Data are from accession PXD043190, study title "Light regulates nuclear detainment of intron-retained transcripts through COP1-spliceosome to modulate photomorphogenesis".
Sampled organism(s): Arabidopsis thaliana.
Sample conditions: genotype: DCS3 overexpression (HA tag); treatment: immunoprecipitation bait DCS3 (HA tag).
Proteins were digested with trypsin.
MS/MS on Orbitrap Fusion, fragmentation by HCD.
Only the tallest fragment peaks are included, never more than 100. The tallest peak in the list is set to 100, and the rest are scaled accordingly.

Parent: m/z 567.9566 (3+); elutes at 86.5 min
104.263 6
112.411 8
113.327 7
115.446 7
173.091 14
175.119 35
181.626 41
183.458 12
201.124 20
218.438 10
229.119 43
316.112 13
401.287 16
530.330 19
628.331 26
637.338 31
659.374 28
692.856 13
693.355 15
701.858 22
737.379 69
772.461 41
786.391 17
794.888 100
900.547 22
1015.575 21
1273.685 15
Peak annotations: y1+ = 175.119, y3+ = 401.287, y4+ = 530.330, y5+ = 659.374, y6+ = 772.461, y7+ = 900.547, y8+ = 1015.575, y10++ = 637.338, y11++ = 701.858, y12++ = 737.379, y13++ = 794.888, b2+ = 229.119, y10-H2O++ = 628.331, y11-H2O++ = 692.856, a2+ = 201.124, int. DAE = 316.112, y11-H2O++ isotope = 693.355
Best candidate: IDAEEEDKLEEILR
P(correct): 0.99
Other contenders: none
Elemental formula: C72H120N18O29
Theoretical neutral mass: 1700.8469 Da
Precursor mass error: +0.7 ppm
Bond coverage: 11 of 13
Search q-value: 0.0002
Precursor neutral mass: 1700.848 Da